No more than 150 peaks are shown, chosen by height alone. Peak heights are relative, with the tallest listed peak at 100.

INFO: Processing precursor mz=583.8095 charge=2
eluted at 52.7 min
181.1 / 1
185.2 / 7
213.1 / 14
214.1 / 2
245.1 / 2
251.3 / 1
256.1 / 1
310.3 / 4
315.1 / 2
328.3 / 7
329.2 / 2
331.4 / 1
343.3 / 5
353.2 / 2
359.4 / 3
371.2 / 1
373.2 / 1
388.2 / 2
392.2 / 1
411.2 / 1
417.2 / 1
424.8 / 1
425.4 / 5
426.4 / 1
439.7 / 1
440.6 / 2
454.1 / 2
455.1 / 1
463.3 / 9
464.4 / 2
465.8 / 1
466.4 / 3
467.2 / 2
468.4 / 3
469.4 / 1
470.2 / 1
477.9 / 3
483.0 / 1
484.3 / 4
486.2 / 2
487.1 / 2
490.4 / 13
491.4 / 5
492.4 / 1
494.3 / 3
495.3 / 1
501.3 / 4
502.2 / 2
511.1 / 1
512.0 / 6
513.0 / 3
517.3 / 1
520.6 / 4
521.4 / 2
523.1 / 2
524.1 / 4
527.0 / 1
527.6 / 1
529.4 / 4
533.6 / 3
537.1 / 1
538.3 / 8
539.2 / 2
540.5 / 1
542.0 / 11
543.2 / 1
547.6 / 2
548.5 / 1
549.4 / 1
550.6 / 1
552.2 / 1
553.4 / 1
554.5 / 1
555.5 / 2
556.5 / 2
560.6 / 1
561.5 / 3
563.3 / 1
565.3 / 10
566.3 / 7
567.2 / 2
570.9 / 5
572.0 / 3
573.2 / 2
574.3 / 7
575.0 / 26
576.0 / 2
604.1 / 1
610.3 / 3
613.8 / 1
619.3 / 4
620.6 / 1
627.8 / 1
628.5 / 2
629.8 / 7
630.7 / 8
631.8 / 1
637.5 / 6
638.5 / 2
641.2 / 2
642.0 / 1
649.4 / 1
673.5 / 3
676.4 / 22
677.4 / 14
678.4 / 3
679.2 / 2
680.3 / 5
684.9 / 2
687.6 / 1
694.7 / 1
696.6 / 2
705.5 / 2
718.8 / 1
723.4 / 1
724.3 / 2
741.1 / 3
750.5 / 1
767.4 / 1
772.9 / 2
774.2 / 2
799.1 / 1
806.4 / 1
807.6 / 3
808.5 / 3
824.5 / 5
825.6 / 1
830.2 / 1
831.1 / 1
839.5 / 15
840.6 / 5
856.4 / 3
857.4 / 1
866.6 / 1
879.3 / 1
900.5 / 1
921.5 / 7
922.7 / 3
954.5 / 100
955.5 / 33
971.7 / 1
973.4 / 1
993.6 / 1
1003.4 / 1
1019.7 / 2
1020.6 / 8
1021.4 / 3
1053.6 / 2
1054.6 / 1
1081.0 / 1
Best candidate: LVDYGEFPVK
Estimated confidence: confident
Runners-up: -
Bond coverage: 8 of 9 | Source protein: ABC-type glycerol-3-phosphate transport system, substrate-binding protein (SAMN02745229_00490, A0A1M5T5D0) | Protein positions: 639-648 | Observed mass: 1165.604 Da | Order not fixed by the main ion series: L1-V2
What each peak is: a(2) (185.2), b(2) (213.1), b(3) (328.3), y(3) (343.3), a(4) (463.3), y(4) (490.4), p-H2O^2 (575.0), y(5) (619.3), y(6) (676.4), b(7) (824.5), b(7) iso1 (825.6), y(7) (839.5), y(7) iso1 (840.6), b(8) (921.5), b(8) iso1 (922.7), y(8) (954.5), y(8) iso1 (955.5), b(9) (1020.6), b(9) iso1 (1021.4)

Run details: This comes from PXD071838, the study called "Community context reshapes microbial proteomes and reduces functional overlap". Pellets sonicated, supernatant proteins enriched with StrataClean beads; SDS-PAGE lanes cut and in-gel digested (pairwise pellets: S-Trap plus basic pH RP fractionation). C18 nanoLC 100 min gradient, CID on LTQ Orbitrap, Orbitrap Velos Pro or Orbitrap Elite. Enzyme: trypsin. The experiment used CID for fragmentation. Fragments were measured at unit resolution, so match them within 0.5 m/z.